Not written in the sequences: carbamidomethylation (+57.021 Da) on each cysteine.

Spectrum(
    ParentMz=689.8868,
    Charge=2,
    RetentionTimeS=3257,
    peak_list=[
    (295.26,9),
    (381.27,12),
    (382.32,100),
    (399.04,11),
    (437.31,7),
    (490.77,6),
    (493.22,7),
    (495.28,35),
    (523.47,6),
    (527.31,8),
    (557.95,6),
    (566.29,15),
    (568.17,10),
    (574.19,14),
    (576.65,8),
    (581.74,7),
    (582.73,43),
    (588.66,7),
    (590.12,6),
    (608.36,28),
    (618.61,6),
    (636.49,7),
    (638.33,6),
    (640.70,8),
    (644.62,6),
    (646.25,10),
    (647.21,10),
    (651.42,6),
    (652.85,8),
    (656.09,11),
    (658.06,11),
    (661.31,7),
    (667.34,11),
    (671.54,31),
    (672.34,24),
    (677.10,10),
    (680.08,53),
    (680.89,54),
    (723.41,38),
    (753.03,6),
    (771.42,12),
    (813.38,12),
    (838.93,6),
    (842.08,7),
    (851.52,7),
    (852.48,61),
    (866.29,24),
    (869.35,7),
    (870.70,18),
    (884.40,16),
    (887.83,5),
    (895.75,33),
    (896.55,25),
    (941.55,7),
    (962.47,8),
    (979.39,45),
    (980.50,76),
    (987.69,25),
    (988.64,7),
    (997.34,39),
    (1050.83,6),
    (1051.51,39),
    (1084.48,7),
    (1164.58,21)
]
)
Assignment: LTLAQEDLISNR[+6.0201] (99%)
Elemental formula: C52[13C]6H101N17O21
Error: +2.3 ppm
Share of listed intensity explained: 49%
Cleavages seen: 9 of 11
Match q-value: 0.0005
Protein match: Early endosome antigen 1 (Eea1, Q8BL66)
Position in protein: 1056-1067
Observed mass: 1377.759 Da
Residues whose order the peaks leave open: L1-T2, N11-R12
Ion assignments:
295.26 y2
381.27 b4-H2O
382.32 y3
490.77 y8 2+
495.28 y4
527.31 b5
582.73 y10 2+
608.36 y5
638.33 b6-H2O
680.89 precursor-H2O 2+
723.41 y6
771.42 b7
852.48 y7
884.40 b8
962.47 y8-H2O
980.50 y8
1051.51 y9
1084.48 b10
1164.58 y10

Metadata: organism=Mus musculus. The sample: strain: TtT/GF; material: cultured cells; silac mix: vehicle (light) and SB431542 TGFβ receptor I inhibitor (heavy); fraction: fraction 4. Peptides were generated by digestion with trypsin. Data were collected on LTQ Orbitrap. Fragment m/z values are accurate only to about 0.5.